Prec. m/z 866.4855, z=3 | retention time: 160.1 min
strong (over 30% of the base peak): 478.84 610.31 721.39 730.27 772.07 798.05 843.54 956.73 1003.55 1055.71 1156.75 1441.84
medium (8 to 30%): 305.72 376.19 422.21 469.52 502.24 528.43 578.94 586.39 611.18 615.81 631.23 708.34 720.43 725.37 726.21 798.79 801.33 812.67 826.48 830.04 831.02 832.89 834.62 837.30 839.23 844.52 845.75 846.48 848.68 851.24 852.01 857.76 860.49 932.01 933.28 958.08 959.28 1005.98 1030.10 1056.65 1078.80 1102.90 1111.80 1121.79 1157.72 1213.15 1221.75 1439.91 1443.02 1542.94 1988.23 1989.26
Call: (tmt)-GTVSGVLLVTPNNIMFDPHK(tmt) [99%]
Chemical formula: C112[13C]8H195N27[15N]2O32S
Explained intensity: 72%
Protein: Oxidation resistance protein 1 (OXR1, Q8N573)
Location: 227-246
Residues whose order the peaks leave open: G1-G5, P11-N12, N13-I14, M15-F16, P18-H19
Fragment ions: {"305.72": "y3++", "376.19": "y1", "478.84": "b8++", "502.24": "y6++", "528.43": "b9++", "578.94": "b10++", "610.31": "y3", "611.18": "y3 isotope", "615.81": "y8++", "631.23": "b5", "708.34": "y4-NH3", "721.39": "y10++", "725.37": "y4", "730.27": "b6", "772.07": "y11++", "798.05": "b14++", "812.67": "y12-H2O++", "843.54": "b7", "844.52": "b7 isotope", "860.49": "prec-H2O+++", "956.73": "b8", "1003.55": "y6", "1055.71": "b9", "1056.65": "b9 isotope", "1102.90": "b19-H2O++", "1111.80": "b19++", "1156.75": "b10", "1157.72": "b10 isotope", "1441.84": "y10", "1443.02": "y10 isotope", "1542.94": "y11", "1988.23": "b17", "1989.26": "b17 isotope"}

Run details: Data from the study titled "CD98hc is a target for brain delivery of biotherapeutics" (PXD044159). The sample analysed here came from Homo sapiens. For digestion, trypsin was used. Instrument: Orbitrap Fusion (fragmentation by CID). Fragment tolerance: 0.5 m/z.